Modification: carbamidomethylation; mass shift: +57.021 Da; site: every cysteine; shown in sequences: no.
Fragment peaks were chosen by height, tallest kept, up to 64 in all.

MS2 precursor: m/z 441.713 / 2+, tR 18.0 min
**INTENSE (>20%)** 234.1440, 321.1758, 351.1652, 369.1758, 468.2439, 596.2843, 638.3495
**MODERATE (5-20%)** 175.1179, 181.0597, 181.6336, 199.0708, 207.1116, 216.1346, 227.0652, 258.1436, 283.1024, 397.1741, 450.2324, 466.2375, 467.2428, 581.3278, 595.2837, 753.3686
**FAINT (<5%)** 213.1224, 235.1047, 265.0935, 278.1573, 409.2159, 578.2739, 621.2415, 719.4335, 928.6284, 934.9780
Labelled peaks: y2 +SK at 234.1440; y3 +S at 321.1758; y4 +F at 468.2439; y5 +I at 581.3278; y6 +G at 638.3495; y7 +D at 753.3686; y2-18 at 216.1346; y4-18 at 450.2324; b2-18 at 227.0652; b4-18 at 397.1741; internal-FS-28 at 207.1116; internal-FS at 235.1047
Assignment: EDGIFSSK - 99%
Modifications: none | Monoisotopic mass: 881.4131 Da | Intensity explained: 55% | Bonds covered: 6 of 7 | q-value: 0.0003 | Protein match: Nucleoporin NUP53 (NUP53, Q03790) | Protein positions: 175-182 | Precursor neutral mass: 881.411 Da | Order taken from the database: S7-K8

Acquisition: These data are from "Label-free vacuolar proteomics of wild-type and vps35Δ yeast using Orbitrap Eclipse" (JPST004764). Species of origin: Saccharomyces cerevisiae. The study asks which proteins, especially retromer cargoes, accumulate in the vacuole when the retromer subunit Vps35 is missing. Vacuoles were isolated from wild-type and vps35 deletion budding yeast grown to stationary phase and compared by label-free proteomics. Recorded for this sample: strain: BY4741; material: isolated vacuoles; genotype: vps35 deletion; time: stationary phase. The peptides result from digestion with trypsin. Spectra were recorded on Orbitrap Eclipse using HCD fragmentation.